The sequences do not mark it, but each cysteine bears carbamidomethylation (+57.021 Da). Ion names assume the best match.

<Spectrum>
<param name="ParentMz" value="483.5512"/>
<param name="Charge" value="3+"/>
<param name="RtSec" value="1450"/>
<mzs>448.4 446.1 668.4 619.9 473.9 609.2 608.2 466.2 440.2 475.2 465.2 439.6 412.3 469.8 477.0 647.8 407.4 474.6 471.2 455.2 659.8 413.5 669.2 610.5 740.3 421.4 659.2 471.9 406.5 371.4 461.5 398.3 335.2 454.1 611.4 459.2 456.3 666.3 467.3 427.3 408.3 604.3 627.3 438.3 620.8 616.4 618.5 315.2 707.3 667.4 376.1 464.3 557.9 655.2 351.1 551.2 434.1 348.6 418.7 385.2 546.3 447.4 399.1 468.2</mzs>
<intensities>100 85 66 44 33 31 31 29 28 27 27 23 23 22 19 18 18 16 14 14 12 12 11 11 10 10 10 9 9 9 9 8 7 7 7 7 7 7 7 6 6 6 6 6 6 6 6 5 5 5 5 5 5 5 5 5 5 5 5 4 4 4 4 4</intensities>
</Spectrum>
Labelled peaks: {"y2 +CR": 335.2, "y3 +E": 464.3, "y4 +S": 551.2, "y5 +G": 608.2, "y6 +V": 707.3, "y8 2+ +HS": 466.2, "y10 2+ +FC": 619.9, "y11 2+ +P": 668.4, "y11 3+": 446.1, "b5": 655.2, "b7 2+ +SV": 421.4, "b7-H2O 2+": 412.3}
Match: LPFCHSVGSECR
Probability correct: 99%
Modified residues: only the fixed ones
Elemental formula: C60H93N19O19S2
Share of listed intensity explained: 33%
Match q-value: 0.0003
Source protein: Uncharacterized protein (CHLRE_06g251400v5, A8HYN3)
Protein positions: 413-424
Organism: Chlamydomonas reinhardtii

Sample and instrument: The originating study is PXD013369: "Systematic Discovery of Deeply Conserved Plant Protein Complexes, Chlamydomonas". The sample material stems from Chlamydomonas reinhardtii. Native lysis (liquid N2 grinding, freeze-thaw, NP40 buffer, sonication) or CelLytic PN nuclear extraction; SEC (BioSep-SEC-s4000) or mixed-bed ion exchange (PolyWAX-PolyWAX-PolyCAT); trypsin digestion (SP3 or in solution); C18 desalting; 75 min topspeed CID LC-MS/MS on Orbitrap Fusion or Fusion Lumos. The peptides come from proteins digested with trypsin. For these spectra the fragmentation method was CID. Fragment tolerance: 0.5 m/z.